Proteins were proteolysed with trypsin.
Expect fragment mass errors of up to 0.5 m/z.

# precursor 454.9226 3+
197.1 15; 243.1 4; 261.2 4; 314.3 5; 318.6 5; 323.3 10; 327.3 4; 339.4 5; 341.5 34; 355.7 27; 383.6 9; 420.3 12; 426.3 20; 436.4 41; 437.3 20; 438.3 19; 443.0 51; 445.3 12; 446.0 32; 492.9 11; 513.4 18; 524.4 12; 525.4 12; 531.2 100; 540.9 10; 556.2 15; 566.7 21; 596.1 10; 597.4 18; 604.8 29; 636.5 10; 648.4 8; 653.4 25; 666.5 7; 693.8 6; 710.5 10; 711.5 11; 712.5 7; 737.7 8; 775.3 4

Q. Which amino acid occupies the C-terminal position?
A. Lysine (K).

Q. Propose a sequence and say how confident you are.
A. AR(+10)LDMLEQLQK(+8)
Confidence: 99%
Alternative assignments: -

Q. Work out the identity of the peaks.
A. a3 at 323.3, y5^2 at 327.3, b6^2 at 355.7, y6^2 at 383.6, b7^2 at 420.3, y4 at 524.4, b9^2 at 540.9, b10-H2O^2 at 596.1, b5 at 597.4, b10^2 at 604.8, y5 at 653.4, b6 at 710.5

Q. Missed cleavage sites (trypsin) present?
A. No.

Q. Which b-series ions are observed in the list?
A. b5, b6, b7, b9 and b10.

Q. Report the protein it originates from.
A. NADPH-dependent oxidoreductase (nfrA, Q99WJ6), residues 235 to 245.